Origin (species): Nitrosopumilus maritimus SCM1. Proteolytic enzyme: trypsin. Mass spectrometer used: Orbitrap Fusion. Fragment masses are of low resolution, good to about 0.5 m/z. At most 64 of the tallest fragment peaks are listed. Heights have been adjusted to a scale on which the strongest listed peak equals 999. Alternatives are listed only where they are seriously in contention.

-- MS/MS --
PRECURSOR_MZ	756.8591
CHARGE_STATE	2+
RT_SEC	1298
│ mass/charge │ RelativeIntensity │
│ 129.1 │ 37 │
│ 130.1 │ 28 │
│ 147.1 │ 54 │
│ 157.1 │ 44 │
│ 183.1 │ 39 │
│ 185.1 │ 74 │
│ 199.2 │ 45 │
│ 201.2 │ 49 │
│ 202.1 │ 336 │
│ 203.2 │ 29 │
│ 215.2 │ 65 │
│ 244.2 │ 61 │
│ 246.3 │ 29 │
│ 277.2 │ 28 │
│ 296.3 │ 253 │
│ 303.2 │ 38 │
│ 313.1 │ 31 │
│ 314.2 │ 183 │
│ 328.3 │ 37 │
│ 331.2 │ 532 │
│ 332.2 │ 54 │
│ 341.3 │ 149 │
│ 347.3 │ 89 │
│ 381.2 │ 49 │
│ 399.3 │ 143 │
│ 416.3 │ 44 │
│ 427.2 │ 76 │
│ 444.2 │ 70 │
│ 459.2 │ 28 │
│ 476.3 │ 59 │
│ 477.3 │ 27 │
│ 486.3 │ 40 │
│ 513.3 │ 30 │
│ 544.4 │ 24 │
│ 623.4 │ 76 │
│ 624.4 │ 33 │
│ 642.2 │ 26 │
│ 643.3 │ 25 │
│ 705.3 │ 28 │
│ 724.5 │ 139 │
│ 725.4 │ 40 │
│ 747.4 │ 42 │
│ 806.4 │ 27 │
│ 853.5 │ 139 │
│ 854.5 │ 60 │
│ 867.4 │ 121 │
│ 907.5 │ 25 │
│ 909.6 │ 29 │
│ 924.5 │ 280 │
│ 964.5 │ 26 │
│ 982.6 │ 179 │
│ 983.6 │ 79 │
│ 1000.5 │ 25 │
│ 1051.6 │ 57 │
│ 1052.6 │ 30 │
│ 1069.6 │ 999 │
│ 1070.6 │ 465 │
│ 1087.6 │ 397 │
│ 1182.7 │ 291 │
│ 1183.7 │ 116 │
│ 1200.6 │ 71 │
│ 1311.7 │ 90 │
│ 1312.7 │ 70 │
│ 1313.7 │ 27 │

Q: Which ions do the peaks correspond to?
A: 147.1 (y1) | 246.3 (y2) | 347.3 (y3) | 476.3 (y4) | 623.4 (y5) | 724.5 (y6) | 853.5 (y7) | 982.6 (y8) | 1069.6 (y9) | 1182.7 (y10) | 1311.7 (y11) | 202.1 (b2) | 331.2 (b3) | 444.2 (b4) | 129.1 (y1-18) | 459.2 (y4-17) | 964.5 (y8-18) | 1051.6 (y9-18) | 185.1 (b2-17) | 313.1 (b3-18) | 314.2 (b3-17) | 427.2 (b4-17) | 513.3 (b5-18) | 303.2 (a3) | 416.3 (a4) | 624.4 (y5 13C) | 725.4 (y6 13C) | 854.5 (y7 13C) | 983.6 (y8 13C) | 1070.6 (y9 13C) | 1183.7 (y10 13C) | 1312.7 (y11 13C)

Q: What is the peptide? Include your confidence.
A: SNEISEETFETVK
Posterior probability: 99%

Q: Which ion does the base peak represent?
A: It is y9 at m/z 1069.6: the last 9 residues (SEETFETVK), charge 1+.

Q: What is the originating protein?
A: CdvA-like coiled-coil domain-containing protein (Nmar_0700, A9A4A7), residues 155 to 167.

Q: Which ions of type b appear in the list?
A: b2, b3 and b4.

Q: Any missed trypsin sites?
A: No missed cleavages.